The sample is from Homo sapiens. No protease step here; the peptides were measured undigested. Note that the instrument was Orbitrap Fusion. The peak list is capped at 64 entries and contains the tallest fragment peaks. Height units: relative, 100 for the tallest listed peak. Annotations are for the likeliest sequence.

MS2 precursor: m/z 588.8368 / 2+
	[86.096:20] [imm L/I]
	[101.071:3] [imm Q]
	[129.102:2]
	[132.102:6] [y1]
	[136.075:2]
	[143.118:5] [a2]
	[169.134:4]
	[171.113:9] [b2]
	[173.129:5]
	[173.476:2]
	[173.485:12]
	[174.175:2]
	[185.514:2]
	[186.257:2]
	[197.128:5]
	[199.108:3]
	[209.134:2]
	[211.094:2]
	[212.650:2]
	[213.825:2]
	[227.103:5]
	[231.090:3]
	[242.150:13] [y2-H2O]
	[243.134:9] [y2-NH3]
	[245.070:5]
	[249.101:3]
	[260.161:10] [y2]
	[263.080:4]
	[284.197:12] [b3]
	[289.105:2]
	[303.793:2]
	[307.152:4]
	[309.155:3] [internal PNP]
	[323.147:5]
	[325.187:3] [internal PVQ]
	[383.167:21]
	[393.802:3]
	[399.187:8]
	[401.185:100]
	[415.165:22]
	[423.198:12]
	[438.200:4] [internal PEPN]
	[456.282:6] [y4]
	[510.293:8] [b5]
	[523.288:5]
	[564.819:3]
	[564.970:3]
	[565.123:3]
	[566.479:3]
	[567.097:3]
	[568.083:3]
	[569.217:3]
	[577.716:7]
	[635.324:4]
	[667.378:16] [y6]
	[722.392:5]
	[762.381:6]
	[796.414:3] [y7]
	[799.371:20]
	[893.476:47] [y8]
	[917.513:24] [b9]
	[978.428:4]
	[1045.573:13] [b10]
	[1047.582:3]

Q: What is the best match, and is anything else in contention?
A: GLLPEPNPVQI
Conf.: very strong, 99%

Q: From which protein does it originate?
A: Ribonucleoprotein PTB-binding 2 (RAVER2, Q9HCJ3), residues 333 to 343.

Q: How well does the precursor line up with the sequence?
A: Compared with the calculated m/z (588.8348), the error amounts to +3.4 ppm.